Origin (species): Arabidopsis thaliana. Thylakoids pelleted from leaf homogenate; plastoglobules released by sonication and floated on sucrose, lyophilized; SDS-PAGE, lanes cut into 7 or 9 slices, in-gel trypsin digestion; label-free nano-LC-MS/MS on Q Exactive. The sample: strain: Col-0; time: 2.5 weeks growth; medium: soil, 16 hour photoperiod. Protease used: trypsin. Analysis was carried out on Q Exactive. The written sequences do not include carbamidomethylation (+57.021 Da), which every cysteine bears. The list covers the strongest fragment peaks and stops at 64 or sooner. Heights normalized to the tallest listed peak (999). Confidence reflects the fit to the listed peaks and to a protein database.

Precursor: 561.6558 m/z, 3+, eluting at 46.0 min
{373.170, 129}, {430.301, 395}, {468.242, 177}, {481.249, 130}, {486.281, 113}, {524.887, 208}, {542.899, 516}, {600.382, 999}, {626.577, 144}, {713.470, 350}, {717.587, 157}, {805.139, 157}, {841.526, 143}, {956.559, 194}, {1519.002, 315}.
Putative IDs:
1. SVADLLQDQLGLALAR (0.90)
Calculated monoisotopic mass: 1681.9363 Da
Error: +5.5 ppm
Bond coverage: 5 of 15
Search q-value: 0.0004
Neutral mass: 1681.946 Da
Residues the ladder does not order: S1-D4, L5-Q7, G11-R16
Identified fragments: 600.38 is y6; 713.47 is y7; 956.56 is y9; 468.24 is b5-H2O; 841.53 is y8; 373.17 is b4